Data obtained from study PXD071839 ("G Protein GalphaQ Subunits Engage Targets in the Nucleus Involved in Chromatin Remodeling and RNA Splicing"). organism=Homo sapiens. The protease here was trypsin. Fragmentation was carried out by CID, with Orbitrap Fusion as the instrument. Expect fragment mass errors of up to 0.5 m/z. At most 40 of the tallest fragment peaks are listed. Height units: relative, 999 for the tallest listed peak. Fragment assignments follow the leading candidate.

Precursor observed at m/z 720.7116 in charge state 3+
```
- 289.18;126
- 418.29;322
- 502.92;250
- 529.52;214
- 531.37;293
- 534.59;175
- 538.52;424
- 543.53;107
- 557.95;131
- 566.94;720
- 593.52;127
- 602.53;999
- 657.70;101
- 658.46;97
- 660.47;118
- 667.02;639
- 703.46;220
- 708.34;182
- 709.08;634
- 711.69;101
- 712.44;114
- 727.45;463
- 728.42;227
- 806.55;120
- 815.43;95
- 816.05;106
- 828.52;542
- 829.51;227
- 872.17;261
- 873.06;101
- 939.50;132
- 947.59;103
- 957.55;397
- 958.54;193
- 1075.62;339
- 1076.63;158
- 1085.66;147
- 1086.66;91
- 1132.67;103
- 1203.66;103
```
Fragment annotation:
289.18 y2
418.29 y3
502.92 b7 2+
531.37 y4
538.52 b8 2+
543.53 y10 2+
557.95 b9-H2O 2+
566.94 b9 2+
593.52 b10-H2O 2+
602.53 b10 2+
660.47 b3
667.02 b11 2+
727.45 y6
728.42 y6 13C
806.55 b14-H2O 2+ or y16-H2O 2+
815.43 y16 2+ or b14 2+
828.52 y7
829.51 y7 13C
872.17 b15 2+ or y17 2+
939.50 y8-H2O
947.59 b6
957.55 y8
958.54 y8 13C
1075.62 b8
1076.63 b8 13C
1085.66 y10
1086.66 y10 13C
1132.67 b9
1203.66 b10
Match: [TMTpro]-IIEDGDGAGAETPVIENR
Confidence in the match: almost certain, 99%
Modifications: a TMTpro tag on the N-terminus
Molecular formula: C85[13C]7H151N23[15N]2O34
Precursor error: +4.6 ppm
Backbone bonds with an ion: 11 of 17
Protein match: Isoform 5 of Pericentriolar material 1 protein (PCM1, Q15154-5)
Location: 1546-1563
Species: Homo sapiens
Measured neutral mass: 2159.113 Da